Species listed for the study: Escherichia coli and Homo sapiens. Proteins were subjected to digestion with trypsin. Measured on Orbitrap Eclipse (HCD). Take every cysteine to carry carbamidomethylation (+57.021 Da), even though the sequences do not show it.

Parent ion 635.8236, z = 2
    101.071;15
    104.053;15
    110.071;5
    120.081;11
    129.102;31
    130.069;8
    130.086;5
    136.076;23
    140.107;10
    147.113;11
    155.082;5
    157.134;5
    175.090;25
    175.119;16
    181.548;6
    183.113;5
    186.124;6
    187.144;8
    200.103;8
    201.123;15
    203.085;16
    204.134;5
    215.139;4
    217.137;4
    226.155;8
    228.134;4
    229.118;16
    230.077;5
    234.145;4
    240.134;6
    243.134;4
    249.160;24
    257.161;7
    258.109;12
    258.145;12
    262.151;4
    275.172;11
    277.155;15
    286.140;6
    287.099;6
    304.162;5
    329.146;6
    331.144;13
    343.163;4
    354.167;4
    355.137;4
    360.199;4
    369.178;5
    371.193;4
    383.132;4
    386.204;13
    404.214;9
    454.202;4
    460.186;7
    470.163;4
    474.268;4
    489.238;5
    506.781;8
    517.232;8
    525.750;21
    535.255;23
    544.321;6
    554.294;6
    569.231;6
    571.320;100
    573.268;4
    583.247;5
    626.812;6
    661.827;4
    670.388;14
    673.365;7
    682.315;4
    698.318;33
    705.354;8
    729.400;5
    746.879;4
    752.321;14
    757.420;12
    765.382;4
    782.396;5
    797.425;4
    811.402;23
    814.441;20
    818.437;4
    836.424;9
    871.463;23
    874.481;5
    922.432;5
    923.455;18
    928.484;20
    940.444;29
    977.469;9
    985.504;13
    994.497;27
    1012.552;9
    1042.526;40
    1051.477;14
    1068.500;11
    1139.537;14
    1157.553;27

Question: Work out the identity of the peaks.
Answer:
175.119 → y1
360.199 → y3
544.321 → y4
673.365 → y5
836.424 → y6
923.455 → y7
994.497 → y8
1157.553 → y9
277.155 → b2
977.469 → y8-NH3
489.238 → y8-NH3^2
1139.537 → y9-H2O
249.160 → a2
626.812 → precursor-H2O^2
101.071 → Q immonium
136.076 → Y immonium

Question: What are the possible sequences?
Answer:
  LYASYEK(+56.03)QGR - 90%

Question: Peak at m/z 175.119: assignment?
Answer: At m/z 175.119: y1, corresponding to the last residue (R), charge 1+.